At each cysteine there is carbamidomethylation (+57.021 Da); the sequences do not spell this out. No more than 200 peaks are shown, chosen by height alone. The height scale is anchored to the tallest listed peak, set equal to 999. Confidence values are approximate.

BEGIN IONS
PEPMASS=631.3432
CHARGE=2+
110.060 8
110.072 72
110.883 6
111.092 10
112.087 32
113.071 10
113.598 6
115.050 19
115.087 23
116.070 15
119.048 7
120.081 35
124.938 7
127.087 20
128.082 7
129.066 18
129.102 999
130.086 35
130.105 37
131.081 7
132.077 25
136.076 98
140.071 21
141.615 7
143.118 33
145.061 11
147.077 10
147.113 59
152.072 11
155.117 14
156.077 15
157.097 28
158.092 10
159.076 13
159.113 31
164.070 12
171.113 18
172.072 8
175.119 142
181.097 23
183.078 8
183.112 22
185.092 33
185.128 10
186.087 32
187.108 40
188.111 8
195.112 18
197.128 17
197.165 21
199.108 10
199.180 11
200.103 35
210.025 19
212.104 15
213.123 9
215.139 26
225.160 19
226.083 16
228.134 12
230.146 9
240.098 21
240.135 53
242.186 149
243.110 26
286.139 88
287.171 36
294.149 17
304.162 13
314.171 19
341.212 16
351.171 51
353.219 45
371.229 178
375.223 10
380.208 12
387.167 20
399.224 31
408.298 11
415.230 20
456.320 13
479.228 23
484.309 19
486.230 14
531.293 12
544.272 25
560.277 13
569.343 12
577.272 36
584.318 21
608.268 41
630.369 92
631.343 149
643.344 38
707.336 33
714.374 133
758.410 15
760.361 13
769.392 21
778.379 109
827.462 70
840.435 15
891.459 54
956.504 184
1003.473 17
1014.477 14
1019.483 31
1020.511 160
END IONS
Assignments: y1 +K (147.11), y2 +M[Oxidation] (294.15), y3 +G (351.17), y4 +Q (479.23), y5 +E (608.27), y6 +V (707.34), y7 +A (778.38), y8 +I (891.46), y9 +E (1020.51), b2 +LK (242.19), b3 +E (371.23), b4 +I (484.31), y1-H2O (129.10), y1-NH3 (130.09), y3-CH4SO (287.17), y4-CH4SO (415.23), y5-CH4SO (544.27), y6-CH4SO (643.34), y7-CH4SO (714.37), y7-H2O (760.36), y8-CH4SO (827.46), y9-CH4SO (956.50), y9-NH3 (1003.47), b2-NH3 (225.16), b3-H2O (353.22), a4 (456.32), prec++ (631.34), internal EIA (314.17), y1-H2O isotope (130.11)
Proposed peptide: LKEIAVEQGM[Oxidation]K
Posterior probability: 99%
Molecular formula: C54H96N14O18S
Theoretical neutral mass: 1260.6748 Da
Precursor error: -2.3 ppm
Matched intensity: 60%
Bonds covered: 9 of 10
Observed mass: 1260.672 Da

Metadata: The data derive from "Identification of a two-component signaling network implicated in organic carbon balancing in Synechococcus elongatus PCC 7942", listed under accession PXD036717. The sample was sourced from Synechococcus elongatus PCC 7942 = FACHB-805. Sample details: strain: PCC 7942; material: cells; genotype: sucrose export strain (CscB-SPS); extract: streptavidin-enriched biotinylated proteins; comparison: NblS-APEX2 bait versus parent strain without fusion. enzyme=trypsin. Instrument used: Q Exactive. Fragments with a clear isotope pattern were recalculated as singly charged ions.